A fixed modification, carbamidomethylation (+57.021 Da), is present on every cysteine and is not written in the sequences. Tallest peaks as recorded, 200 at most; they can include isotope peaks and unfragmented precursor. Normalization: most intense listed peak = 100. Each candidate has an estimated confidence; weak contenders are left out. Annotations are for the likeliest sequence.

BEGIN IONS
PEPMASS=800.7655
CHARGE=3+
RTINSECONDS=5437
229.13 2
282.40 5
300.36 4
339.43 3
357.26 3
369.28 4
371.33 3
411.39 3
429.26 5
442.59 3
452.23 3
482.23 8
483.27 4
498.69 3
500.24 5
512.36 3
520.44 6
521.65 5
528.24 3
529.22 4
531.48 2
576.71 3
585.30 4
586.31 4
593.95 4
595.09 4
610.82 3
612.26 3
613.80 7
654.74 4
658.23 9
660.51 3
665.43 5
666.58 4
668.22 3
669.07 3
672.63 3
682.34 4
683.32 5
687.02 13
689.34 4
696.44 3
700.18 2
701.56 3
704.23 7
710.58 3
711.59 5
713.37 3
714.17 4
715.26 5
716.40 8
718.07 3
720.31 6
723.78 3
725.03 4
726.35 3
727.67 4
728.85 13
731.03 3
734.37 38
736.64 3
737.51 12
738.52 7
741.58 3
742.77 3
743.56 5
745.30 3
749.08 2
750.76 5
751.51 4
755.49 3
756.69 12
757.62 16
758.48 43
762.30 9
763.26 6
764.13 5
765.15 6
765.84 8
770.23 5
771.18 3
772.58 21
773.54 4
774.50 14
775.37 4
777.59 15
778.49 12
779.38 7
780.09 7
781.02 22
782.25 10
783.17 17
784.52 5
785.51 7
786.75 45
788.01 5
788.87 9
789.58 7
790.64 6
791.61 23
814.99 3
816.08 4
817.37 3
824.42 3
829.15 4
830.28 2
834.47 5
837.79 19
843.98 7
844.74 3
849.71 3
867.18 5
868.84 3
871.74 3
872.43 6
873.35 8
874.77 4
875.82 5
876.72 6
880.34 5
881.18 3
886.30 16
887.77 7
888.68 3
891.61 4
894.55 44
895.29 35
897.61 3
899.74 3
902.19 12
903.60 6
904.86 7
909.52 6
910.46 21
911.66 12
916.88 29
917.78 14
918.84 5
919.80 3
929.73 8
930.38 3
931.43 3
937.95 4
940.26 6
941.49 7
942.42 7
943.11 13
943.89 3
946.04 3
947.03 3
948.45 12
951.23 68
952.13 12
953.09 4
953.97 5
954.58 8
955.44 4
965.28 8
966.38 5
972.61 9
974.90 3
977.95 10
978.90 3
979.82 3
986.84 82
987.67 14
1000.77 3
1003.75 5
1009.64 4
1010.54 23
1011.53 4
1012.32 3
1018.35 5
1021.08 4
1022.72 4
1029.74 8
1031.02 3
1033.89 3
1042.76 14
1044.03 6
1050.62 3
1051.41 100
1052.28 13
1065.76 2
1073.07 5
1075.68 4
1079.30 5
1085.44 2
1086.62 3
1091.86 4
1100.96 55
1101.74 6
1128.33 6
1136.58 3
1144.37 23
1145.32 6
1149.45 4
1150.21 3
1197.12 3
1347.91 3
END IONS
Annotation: 357.26 [y3], 687.02 [y11^2], 737.51 [y12^2], 837.79 [y14^2], 894.55 [y15^2], 951.23 [y16^2], 986.84 [y17^2], 1051.41 [y18^2], 1100.96 [y19^2], 734.37 [y19^3], 1144.37 [y20^2], 429.26 [b4], 500.24 [b5], 482.23 [b5-18], 910.46 [b9-17], 1010.54 [b10-18], 658.23 [y10^2 or y17^3], 1011.53 [b10-18+i]
Leading candidate: LSVEALNSLTGEFKGK(+43.01)YYPLK
Probability: 0.50
Lower-ranked matches: LSVEALNSLTGEFK(+43.01)GKYYPLK - 0.35
Protein match: Creatine kinase M-type (Ckm, P07310); Location: 157-177; Species: Mus musculus; Neutral mass: 2399.275 Da

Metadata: organism=Mus musculus. The sample: strain: C57BL/6J; material: soleus muscle; treatment: hypergravity. For digestion, trypsin was used. Data acquired on LTQ Orbitrap Elite. Fragment tolerance: 0.5 m/z.